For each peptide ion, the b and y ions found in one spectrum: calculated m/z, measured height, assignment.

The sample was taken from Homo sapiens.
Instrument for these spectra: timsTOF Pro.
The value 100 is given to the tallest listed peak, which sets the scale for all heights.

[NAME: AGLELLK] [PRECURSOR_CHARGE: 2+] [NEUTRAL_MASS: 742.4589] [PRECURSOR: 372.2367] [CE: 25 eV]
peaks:
(672.429,72) [y6]
(615.408,13) [y5]
(597.361,29) [b6]
(502.324,100) [y4]
(484.277,10) [b5]
(373.281,30) [y3]
(371.193,35) [b4]
(260.197,48) [y2]
(242.150,21) [b3]

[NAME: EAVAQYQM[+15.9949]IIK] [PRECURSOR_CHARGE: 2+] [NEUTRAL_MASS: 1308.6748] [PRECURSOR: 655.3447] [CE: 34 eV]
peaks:
(1109.602,29) [y9]
(1010.534,47) [y8]
(939.497,63) [y7]
(811.438,29) [y6]
(662.314,56) [b6]
(648.375,76) [y5]
(520.316,40) [y4]
(300.155,100) [b3]

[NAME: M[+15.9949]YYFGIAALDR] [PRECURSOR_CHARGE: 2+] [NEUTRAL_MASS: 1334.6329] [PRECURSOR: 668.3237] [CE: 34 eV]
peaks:
(1025.542,37) [y9]
(862.478,9) [y8]
(715.410,41) [y7]
(658.388,90) [y6]
(545.304,49) [y5]
(474.267,42) [y4]
(474.169,100) [b3]
(403.230,32) [y3]
(311.106,42) [b2]